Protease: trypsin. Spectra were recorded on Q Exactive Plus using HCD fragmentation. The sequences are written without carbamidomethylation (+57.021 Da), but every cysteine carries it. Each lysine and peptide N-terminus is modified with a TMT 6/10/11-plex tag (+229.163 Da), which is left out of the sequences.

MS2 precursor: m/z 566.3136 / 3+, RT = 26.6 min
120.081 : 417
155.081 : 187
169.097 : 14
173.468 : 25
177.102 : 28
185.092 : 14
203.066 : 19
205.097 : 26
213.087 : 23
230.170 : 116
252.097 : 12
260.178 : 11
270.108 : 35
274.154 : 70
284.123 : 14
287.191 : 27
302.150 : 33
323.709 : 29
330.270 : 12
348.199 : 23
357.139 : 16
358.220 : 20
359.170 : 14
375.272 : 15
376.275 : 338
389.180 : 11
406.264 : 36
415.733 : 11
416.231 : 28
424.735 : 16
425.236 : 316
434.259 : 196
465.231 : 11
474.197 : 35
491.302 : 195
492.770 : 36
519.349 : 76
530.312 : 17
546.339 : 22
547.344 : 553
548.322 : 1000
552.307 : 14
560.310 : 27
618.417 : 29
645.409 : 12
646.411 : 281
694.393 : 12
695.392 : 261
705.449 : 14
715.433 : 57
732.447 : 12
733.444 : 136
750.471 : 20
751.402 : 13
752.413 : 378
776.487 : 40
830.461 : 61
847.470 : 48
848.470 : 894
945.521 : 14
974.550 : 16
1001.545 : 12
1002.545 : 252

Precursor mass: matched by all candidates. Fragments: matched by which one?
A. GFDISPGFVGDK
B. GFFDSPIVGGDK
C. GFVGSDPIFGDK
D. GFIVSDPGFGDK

D: GFIVSDPGFGDK. Count of matched b and y ions: 5 for A, 5 for B, 8 for C and 15 for D.

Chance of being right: 99%
Fragment assignments:
ion	m/z
y1	376.275
y2	491.302
y3	548.322
y4	695.392
y4^2+	348.199
y5	752.413
y6^2+	425.236
b1	287.191
b2	434.259
b3	547.344
b4	646.411
b5	733.444
b6	848.470
b7	945.521
b8	1002.545
y3-18	530.312
y6-18^2+	416.231
b5-18	715.433
b6-18	830.461
a2	406.264
a3	519.349
a4	618.417
a5	705.449
a8	974.550
precursor-18^3+	560.310
PG internal	155.081
GF-28 internal	177.102
DP-28 internal	185.092
SD internal	203.066
GF internal	205.097
DP internal	213.087
DPG internal	270.108
PGF internal	302.150
SDPG internal	357.139
PGFG internal	359.170
PGFGD internal	474.197
Imm-F	120.081
intact tag	230.170